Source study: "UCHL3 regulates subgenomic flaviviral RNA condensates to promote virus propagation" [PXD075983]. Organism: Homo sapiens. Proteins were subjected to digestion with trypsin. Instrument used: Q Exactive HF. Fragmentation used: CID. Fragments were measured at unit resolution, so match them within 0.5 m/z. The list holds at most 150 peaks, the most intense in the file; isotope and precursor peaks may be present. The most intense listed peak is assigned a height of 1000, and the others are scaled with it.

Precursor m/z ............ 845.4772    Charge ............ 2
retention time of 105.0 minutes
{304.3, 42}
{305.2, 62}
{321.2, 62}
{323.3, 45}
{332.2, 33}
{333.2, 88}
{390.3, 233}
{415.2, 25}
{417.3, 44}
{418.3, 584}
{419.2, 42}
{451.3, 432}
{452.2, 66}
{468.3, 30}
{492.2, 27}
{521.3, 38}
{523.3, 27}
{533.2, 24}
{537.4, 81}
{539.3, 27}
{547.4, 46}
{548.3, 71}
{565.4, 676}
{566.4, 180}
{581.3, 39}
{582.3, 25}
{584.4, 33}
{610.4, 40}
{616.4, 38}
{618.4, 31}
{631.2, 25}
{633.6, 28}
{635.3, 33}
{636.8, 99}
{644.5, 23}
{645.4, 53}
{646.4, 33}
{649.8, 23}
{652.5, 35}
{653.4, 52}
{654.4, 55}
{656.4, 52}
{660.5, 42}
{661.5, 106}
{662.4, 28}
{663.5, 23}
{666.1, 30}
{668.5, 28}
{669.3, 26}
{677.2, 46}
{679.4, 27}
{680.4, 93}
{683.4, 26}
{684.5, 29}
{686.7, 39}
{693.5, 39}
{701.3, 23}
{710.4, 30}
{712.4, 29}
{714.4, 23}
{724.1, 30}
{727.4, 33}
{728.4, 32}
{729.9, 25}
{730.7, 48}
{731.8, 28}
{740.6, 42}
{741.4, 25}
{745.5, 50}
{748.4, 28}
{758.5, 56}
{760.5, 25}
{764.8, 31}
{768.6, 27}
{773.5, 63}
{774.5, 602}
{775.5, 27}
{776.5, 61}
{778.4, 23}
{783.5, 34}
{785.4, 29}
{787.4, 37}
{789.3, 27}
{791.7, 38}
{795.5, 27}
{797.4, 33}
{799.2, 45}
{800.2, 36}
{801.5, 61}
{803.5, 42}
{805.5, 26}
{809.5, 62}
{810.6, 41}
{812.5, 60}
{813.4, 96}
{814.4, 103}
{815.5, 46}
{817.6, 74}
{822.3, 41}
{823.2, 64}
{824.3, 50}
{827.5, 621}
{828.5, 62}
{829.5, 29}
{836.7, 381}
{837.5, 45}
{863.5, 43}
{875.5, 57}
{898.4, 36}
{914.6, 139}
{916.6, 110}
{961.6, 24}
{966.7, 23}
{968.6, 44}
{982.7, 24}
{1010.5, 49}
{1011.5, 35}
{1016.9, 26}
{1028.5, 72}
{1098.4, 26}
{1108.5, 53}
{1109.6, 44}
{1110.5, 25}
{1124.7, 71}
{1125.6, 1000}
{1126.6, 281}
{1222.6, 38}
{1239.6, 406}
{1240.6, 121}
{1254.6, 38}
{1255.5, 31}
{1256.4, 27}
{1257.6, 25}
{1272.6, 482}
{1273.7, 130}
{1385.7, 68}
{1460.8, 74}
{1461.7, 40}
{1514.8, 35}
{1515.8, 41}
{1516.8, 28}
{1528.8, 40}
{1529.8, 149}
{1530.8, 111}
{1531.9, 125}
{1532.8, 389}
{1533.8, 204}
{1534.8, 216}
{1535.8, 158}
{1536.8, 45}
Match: (+304.21)-LFPNSFNDK(+304.21)
Confidence in the match: firm, 99%
Molecular formula: C66[13C]14H122N14[15N]4O21 | Explained intensity: 50% | Backbone bonds with an ion: 8 of 8 | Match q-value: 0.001 | From protein: Transformation/transcription domain-associated protein (TRRAP, Q9Y4A5) | Residues: 1454-1462 | Taxon: Homo sapiens | Order not fixed by the main ion series: none
Annotated peaks: 390.3 = a1, 418.3 = b1, 419.2 = b1 M+1, 451.3 = y1, 452.2 = y1 M+1, 537.4 = a2, 547.4 = b2-H2O, 565.4 = b2, 566.4 = y2, 636.8 = y8++, 680.4 = y3, 758.5 = b4-H2O, 776.5 = b4, 827.5 = y4, 828.5 = y4 M+1, 836.7 = precursor-H2O++, 863.5 = b5, 914.6 = y5, 1028.5 = y6, 1124.7 = b7, 1125.6 = y7, 1126.6 = y7 M+1, 1222.6 = b8-NH3, 1239.6 = b8, 1240.6 = b8 M+1, 1254.6 = y8-H2O, 1255.5 = y8-H2O M+1, 1272.6 = y8, 1273.7 = y8 M+1